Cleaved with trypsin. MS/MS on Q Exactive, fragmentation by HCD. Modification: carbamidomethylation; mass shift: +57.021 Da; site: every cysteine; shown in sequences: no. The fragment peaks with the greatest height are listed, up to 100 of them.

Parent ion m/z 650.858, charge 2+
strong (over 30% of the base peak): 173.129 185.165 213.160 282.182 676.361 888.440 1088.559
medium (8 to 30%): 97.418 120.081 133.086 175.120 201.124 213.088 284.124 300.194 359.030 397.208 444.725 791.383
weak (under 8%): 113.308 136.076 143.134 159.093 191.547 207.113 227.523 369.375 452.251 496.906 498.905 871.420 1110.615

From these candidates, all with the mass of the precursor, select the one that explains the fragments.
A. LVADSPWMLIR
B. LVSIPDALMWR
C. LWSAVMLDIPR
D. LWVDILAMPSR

B
Per candidate, the matched b and y ions number 3 for A, 8 for B, 1 for C and 1 for D.

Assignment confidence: 99%
Peak labels: 175.120 y1, 676.361 y5, 791.383 y6, 888.440 y7, 444.725 y7^2, 1088.559 y9, 213.160 b2, 300.194 b3, 871.420 y7-NH3, 282.182 b3-H2O, 185.165 a2, 173.129 int(SI-CO), 201.124 int(SI), 213.088 int(PD), 284.124 int(PDA), 397.208 int(IPDA), 159.093 Imm-W